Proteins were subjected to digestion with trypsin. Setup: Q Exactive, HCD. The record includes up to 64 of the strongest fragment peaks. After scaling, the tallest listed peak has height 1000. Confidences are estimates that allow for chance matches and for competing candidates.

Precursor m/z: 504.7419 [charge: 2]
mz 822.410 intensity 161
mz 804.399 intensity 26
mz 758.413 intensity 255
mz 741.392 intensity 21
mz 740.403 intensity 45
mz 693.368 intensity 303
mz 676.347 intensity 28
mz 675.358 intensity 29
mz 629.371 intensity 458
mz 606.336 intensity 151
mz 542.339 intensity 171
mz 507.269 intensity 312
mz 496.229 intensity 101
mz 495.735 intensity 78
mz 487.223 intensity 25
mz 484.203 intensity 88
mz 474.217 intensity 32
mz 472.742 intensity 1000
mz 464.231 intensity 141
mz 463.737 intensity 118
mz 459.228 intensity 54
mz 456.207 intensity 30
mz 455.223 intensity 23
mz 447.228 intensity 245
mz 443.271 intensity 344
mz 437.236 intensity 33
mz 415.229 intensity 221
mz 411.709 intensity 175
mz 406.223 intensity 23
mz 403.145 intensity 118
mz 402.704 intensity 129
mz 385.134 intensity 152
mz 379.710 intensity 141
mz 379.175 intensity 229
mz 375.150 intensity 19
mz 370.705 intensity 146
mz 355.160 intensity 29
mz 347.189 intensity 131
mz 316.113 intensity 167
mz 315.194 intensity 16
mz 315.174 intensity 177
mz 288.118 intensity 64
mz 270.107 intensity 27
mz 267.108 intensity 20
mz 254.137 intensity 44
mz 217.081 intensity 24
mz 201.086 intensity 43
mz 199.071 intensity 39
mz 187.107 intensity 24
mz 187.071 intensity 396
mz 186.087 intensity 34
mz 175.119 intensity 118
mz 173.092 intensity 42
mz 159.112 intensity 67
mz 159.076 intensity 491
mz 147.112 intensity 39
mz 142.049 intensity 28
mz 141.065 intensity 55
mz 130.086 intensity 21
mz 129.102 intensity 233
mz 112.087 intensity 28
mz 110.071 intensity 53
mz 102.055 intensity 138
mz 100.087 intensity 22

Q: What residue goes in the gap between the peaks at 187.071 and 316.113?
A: Delta = 129.042; match: glutamate (E) (residue mass 129.043).

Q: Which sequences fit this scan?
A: {"N(+0.98)AESVKGM(+15.99)R": 0.99}

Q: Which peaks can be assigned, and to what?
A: 102.055 imm. E, 112.087 imm. R-NH3, 159.076 a2, 159.112 internal SV-CO, 173.092 internal AE-CO, 175.119 y1, 187.071 b2, 187.107 internal SV, 199.071 internal ES-H2O, 201.086 internal AE, 217.081 internal ES, 254.137 y4^2+, 288.118 a3, 315.174 y3-CH4SO, 316.113 b3, 347.189 y6^2+, 375.150 a4, 379.175 y3, 379.710 y7-CH4SO^2+, 385.134 b4-H2O, 402.704 y7-H2O^2+, 403.145 b4, 411.709 y7^2+, 415.229 y8-CH4SO^2+, 443.271 y4-CH4SO, 447.228 y8^2+, 472.742 precursor-CH4SO^2+, 484.203 b5-H2O, 495.735 precursor-H2O^2+, 496.229 precursor-NH3^2+, 507.269 y4, 542.339 y5-CH4SO, 606.336 y5, 629.371 y6-CH4SO, 675.358 y6-H2O, 676.347 y6-NH3, 693.368 y6, 758.413 y7-CH4SO, 804.399 y7-H2O, 822.410 y7

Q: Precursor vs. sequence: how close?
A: Theoretical m/z = 504.7426, thus error = -1.3 ppm.